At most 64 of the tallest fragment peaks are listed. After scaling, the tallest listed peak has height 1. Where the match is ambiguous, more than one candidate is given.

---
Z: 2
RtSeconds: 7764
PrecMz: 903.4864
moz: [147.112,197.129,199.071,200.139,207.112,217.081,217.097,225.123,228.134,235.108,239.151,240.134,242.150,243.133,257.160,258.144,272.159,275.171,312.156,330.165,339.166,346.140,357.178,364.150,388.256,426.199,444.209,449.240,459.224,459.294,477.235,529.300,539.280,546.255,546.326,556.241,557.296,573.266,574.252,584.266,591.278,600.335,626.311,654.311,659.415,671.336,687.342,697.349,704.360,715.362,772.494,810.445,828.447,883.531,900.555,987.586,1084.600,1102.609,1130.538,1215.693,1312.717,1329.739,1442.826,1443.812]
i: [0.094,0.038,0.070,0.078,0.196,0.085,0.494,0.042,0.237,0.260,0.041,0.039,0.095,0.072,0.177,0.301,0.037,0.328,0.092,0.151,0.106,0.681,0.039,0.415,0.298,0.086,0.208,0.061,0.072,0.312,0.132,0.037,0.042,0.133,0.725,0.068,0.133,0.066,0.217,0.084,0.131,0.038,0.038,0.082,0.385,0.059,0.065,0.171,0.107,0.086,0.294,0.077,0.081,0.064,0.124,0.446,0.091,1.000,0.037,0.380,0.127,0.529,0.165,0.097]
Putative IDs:
- FSELNLDSQLLSAIQK [0.99]
Elemental formula: C80H132N20O27
Theoretical neutral mass: 1804.9571 Da
Intensity explained: 88%
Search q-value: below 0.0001
Precursor neutral mass: 1804.958 Da
Order not fixed by the main ion series: F1-S2
Ion assignments: 147.112 -> y1 | 275.171 -> y2 | 388.256 -> y3 | 459.294 -> y4 | 546.326 -> y5 | 659.415 -> y6 | 772.494 -> y7 | 900.555 -> y8 | 987.586 -> y9 | 1102.609 -> y10 | 1215.693 -> y11 | 1329.739 -> y12 | 1442.826 -> y13 | 235.108 -> b2 | 364.150 -> b3 | 477.235 -> b4 | 591.278 -> b5 | 704.360 -> b6 | 257.160 -> y2-H2O | 258.144 -> y2-NH3 | 529.300 -> y5-NH3 | 883.531 -> y8-NH3 | 1084.600 -> y10-H2O | 1312.717 -> y12-NH3 | 217.097 -> b2-H2O | 346.140 -> b3-H2O | 459.224 -> b4-H2O | 573.266 -> b5-H2O | 574.252 -> b5-NH3 | 687.342 -> b6-NH3 | 1130.538 -> b10-NH3 | 207.112 -> a2 | 449.240 -> a4 | 199.071 -> internal-SE-H2O | 200.139 -> internal-LN-CO | 217.081 -> internal-SE | 225.123 -> internal-EL-H2O | 228.134 -> internal-LN | 242.150 -> internal-QL | 243.133 -> internal-EL | 272.159 -> internal-LSA | 312.156 -> internal-SEL-H2O | 330.165 -> internal-SEL | 339.166 -> internal-ELN-H2O | 357.178 -> internal-ELN | 444.209 -> internal-SELN

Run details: The sample: organism: Bdellovibrio bacteriovorus; material: cells; extract: whole cell extract; method: Q Exactive, HCD, 120 min gradient. The peptides come from proteins digested with trypsin. Method used for fragmentation: HCD.